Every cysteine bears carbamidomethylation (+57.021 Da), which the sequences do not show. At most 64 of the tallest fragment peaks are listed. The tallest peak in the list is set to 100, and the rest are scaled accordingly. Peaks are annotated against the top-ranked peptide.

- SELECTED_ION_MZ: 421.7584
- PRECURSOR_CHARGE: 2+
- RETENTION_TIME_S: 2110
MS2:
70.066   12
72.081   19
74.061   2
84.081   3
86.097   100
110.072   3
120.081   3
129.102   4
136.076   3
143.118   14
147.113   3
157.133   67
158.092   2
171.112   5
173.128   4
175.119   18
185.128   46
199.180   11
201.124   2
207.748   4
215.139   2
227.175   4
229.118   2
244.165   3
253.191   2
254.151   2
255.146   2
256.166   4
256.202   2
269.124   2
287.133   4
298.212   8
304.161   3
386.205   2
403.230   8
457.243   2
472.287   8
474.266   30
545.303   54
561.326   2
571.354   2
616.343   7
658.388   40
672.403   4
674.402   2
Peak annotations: 175.119 = y1 | 304.161 = y2 | 403.230 = y3 | 474.266 = y4 | 545.303 = y5 | 658.388 = y6 | 185.128 = b2 | 298.212 = b3 | 158.092 = y1-NH3 | 287.133 = y2-NH3 | 386.205 = y3-NH3 | 457.243 = y4-NH3 | 157.133 = a2 | 143.118 = int. AV-CO | 171.112 = int. AV | 199.180 = int. LL-CO | 201.124 = int. VE-CO | 227.175 = int. LL | 229.118 = int. VE | 256.166 = int. LAA | 72.081 = V immonium | 86.097 = L/I immonium
Ranked matches:
1. ALLAAVER | very strong, 99%
Mods: none
Molecular formula: C37H67N11O11
Precursor mass error: +0.1 ppm
Intensity explained: 85%
Backbone bonds with an ion: 6 of 7
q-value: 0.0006
Protein: Glycine/D-amino acid oxidase (RAM_10500, A0A9R0U7J6)
Residues: 150-157
Species: Amycolatopsis mediterranei
Measured neutral mass: 841.502 Da
Stretches of unproven order: A1-L2

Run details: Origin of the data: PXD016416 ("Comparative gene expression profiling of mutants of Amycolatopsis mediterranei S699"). Material from Amycolatopsis mediterranei S699 was analysed. Recorded for this sample: material: cells. For digestion, trypsin was used. Analysis was carried out on Q Exactive.